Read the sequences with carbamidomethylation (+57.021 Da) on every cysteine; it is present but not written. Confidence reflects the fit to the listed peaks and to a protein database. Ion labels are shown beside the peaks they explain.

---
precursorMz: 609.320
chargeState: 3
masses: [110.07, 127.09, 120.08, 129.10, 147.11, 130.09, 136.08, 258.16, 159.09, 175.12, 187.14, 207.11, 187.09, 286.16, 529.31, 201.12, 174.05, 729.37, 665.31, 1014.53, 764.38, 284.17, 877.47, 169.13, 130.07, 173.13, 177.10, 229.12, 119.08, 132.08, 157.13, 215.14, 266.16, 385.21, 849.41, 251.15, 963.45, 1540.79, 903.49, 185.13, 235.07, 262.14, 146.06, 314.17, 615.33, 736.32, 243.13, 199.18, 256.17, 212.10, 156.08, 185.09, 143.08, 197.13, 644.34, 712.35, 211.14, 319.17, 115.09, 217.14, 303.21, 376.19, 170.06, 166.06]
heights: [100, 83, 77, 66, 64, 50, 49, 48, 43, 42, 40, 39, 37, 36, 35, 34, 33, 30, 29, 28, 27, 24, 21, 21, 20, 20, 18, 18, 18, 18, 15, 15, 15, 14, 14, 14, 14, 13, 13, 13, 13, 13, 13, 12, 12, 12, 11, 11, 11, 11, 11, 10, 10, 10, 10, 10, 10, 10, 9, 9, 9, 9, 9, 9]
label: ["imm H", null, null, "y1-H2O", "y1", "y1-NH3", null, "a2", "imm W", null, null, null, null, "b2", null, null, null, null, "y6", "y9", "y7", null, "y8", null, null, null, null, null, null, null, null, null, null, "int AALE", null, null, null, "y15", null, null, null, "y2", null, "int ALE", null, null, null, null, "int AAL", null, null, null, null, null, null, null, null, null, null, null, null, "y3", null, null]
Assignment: VWAALEAAHLVSTTNDK 0.99
PTMs: none; Calculated monoisotopic mass: 1824.9370 Da; Share of listed intensity explained: 37%; Backbone bonds with an ion: 8 of 16; Order not fixed by the main ion series: V1-W2, A3-A8, S12-T14

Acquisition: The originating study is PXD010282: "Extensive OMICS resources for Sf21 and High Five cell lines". Species in the dataset: Spodoptera frugiperda and Trichoplusia ni. Recorded for this sample: strain: Sf21; material: cells; extract: tryptic peptides, high pH reversed-phase prefractionated; method: MaxQuant Andromeda peak list, HCD FTMS. Digestion protease: trypsin. Fragment peaks have been charge-reduced to 1+ wherever their charge could be determined.